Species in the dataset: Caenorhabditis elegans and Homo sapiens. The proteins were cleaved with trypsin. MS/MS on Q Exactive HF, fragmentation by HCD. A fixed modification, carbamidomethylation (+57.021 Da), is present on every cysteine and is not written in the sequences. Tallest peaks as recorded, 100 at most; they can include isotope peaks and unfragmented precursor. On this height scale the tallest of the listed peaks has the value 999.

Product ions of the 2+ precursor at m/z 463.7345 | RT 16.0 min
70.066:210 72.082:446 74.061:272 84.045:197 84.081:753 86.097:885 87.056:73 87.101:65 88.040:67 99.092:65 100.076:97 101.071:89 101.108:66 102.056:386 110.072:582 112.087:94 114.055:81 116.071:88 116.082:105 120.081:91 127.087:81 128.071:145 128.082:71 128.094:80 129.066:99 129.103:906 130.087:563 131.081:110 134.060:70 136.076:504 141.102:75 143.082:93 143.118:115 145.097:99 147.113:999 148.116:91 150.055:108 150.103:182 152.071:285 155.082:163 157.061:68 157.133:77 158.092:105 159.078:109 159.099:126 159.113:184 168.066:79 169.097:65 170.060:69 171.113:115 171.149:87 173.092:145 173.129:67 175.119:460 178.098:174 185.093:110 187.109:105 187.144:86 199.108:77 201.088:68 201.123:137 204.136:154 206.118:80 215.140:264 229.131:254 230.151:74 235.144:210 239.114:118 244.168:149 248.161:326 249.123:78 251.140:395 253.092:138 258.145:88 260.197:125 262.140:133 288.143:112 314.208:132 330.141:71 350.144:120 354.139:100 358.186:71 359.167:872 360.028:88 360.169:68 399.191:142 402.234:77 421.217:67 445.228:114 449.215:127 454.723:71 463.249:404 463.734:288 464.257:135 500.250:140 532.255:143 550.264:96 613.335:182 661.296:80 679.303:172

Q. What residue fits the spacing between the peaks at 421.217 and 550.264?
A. The separation is 129.047, consistent with glutamate (E) at residue mass 129.043.

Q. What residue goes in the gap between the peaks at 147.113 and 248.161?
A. The spacing of 101.048 matches threonine (T), whose residue mass is 101.048.

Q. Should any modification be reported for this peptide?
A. Nope.

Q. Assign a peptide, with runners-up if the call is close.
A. HPSVEETK
Confidence in the match: probable, 95%

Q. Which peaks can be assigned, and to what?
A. 147.11 -> y_1, 129.10 -> y_1-18, 84.08 -> K-17 immonium, 110.07 -> H immonium, 130.09 -> y_1-17, 72.08 -> V immonium, 102.06 -> E immonium, 248.16 -> y_2, 463.73 -> p^2, 74.06 -> T immonium, 70.07 -> P immonium, 84.05 -> E-18 immonium, 679.30 -> b_6, 532.26 -> b_5-18, 550.26 -> b_5, 148.12 -> y_1 isotope, 661.30 -> b_6-18, 230.15 -> y_2-18, 454.72 -> p-18^2, 421.22 -> b_4, 101.11 -> K immonium

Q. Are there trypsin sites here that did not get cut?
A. No site was missed.